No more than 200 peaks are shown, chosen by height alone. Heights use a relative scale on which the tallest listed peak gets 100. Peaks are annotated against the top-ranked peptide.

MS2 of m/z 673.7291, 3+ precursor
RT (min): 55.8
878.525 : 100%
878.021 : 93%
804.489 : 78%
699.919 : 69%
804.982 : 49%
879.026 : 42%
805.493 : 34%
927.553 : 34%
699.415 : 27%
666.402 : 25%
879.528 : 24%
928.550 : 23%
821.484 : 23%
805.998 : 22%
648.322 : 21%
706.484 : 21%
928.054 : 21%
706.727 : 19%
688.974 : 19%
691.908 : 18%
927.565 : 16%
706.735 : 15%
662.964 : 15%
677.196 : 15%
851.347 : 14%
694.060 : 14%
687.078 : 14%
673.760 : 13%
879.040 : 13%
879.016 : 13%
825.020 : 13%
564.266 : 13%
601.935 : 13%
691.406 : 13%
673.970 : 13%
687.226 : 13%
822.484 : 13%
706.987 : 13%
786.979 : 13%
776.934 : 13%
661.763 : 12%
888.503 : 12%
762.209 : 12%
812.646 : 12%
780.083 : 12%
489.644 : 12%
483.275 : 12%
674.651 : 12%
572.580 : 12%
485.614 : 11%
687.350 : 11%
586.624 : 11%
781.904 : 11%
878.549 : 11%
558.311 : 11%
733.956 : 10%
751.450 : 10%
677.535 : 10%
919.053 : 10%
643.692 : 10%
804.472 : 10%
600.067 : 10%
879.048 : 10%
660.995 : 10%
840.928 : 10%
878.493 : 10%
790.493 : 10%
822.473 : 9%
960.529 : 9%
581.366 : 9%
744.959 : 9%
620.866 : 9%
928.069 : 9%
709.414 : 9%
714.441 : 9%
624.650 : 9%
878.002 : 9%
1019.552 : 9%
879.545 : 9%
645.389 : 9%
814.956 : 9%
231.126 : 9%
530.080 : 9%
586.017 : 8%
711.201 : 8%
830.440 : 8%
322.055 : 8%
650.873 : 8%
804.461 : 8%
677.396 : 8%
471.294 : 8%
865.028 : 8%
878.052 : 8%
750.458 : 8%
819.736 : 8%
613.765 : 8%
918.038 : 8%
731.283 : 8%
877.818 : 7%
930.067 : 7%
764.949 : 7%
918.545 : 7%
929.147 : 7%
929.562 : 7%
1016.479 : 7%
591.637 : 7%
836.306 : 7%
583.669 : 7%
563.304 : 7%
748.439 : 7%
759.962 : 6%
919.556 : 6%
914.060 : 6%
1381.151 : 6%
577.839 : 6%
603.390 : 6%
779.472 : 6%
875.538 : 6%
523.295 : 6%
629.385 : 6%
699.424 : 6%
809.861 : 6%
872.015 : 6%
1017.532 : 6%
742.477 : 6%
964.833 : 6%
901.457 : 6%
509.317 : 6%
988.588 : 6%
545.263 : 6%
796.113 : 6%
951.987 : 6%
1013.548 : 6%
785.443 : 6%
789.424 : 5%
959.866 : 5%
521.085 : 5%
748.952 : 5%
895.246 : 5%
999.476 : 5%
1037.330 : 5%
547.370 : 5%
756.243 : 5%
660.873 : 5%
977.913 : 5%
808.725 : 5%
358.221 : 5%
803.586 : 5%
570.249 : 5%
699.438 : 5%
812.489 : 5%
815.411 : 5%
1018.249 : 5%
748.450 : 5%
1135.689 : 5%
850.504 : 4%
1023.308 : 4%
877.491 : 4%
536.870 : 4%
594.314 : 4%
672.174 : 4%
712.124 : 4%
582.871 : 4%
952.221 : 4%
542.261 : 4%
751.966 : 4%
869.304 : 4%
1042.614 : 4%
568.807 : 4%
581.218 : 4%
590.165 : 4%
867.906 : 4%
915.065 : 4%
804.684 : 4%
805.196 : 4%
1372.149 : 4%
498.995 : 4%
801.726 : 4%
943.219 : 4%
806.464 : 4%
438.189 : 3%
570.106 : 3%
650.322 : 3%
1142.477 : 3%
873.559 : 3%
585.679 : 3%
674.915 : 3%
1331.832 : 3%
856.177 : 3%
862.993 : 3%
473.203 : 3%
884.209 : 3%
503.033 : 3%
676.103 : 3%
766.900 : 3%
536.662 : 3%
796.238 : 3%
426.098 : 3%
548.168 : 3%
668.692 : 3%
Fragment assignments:
748.952: y13++
523.295: b5
594.314: b6 +A
850.504: b8 +KK
699.415: b13++
804.489: b15++ +PL
878.021: b16++ +F
927.553: b17++ +V
804.472: y14-NH3++
919.053: b17-NH3++
878.525: b16++ M+1
879.026: b16++ M+2
879.528: b16++ M+3
919.556: b17-NH3++ M+1
928.054: b17++ M+1
928.550: b17++ M+2
Call: (pyro)-QILGQAKKHPSLIPLFVF (90%)
PTMs: cyclisation to pyroglutamate on the N-terminus
Theoretical neutral mass: 2018.1717 Da
Bonds covered: 7 of 17
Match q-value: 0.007
From protein: Cytochrome c oxidase subunit NDUFA4 (Ndufa4, Q62425)
Protein positions: 4-21
Species: Mus musculus
Precursor neutral mass: 2018.165 Da
Residues whose order the peaks leave open: Q1-Q5, H9-I13, P14-L15

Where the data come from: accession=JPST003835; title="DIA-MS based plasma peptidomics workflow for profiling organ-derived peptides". The biological source of the sample is Mus musculus. The peptides were analyzed without enzymatic digestion. The measurements were made on timsTOF HT.